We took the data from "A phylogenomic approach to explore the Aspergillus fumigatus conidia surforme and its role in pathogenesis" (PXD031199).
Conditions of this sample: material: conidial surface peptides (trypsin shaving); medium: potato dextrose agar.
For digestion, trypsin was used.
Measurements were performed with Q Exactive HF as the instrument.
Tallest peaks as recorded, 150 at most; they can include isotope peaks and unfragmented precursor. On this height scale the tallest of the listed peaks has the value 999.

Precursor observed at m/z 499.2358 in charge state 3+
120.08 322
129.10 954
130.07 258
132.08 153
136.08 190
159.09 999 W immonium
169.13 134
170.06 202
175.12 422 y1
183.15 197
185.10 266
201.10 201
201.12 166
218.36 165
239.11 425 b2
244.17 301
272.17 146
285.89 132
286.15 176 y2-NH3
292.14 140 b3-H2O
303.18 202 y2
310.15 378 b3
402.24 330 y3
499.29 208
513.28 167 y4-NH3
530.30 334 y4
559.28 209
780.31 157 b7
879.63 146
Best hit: THAPEDEWQVQR, 0.99
Elemental formula: C64H94N20O22
Calculated monoisotopic mass: 1494.6852 Da
Share of listed intensity explained: 46%